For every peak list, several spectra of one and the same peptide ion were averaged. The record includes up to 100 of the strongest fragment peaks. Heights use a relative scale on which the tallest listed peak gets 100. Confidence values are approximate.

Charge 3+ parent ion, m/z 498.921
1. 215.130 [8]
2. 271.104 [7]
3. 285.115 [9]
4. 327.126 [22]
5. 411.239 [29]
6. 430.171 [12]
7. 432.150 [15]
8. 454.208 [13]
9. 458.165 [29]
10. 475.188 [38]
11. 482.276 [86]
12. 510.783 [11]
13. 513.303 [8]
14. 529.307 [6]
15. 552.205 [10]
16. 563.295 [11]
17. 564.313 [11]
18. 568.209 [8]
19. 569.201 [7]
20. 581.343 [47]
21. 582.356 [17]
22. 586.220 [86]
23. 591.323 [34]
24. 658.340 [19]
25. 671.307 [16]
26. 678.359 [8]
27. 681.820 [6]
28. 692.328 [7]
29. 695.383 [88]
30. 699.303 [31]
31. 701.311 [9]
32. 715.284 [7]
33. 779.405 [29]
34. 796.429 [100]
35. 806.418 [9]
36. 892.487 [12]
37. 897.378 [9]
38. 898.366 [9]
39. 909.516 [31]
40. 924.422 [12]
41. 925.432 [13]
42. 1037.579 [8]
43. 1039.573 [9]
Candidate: PGN[Deamidated]GMQLTNVAHVR (confidence 99%)
Mods: deamidation on N3
Calculated mass: 1493.7409 Da
Share of listed intensity explained: 72%
Order taken from the database: P1-G4, H12-R14
Peak labels: 327.126 b4, 411.239 y3, 430.171 a5, 432.150 int. N[Deamidated]GMQ, 458.165 b5, 482.276 y4, 564.313 y5-NH3, 568.209 b6-H2O, 569.201 b6-NH3, 581.343 y5, 582.356 y5+i, 586.220 b6, 671.307 a7, 678.359 y6-NH3, 695.383 y6, 699.303 b7, 779.405 y7-NH3, 796.429 y7, 892.487 y8-NH3, 909.516 y8, 1037.579 y9

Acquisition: Species of origin: Zea mays. The technique used to fragment the peptides was CID.